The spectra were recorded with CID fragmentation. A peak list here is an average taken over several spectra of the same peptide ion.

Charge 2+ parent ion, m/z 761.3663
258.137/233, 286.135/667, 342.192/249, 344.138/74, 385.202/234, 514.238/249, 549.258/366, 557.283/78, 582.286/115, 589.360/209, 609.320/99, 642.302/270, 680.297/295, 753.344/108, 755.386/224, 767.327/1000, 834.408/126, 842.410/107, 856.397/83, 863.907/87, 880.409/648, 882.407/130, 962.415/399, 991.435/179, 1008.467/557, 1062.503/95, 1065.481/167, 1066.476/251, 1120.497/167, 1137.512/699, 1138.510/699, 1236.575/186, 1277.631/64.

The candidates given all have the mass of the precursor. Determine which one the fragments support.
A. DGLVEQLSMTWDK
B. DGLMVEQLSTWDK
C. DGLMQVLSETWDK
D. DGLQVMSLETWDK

A, which is DGLVEQLSMTWDK.

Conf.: 99%
Interpreted peaks:
* 549.258 = y4
* 680.297 = y5
* 767.327 = y6
* 880.409 = y7
* 1008.467 = y8
* 1137.512 = y9
* 1236.575 = y10
* 286.135 = b3
* 385.202 = b4
* 514.238 = b5
* 642.302 = b6
* 755.386 = b7
* 842.410 = b8
* 991.435 = y8-NH3
* 342.192 = internal LVE
* 1138.510 = y9 iso1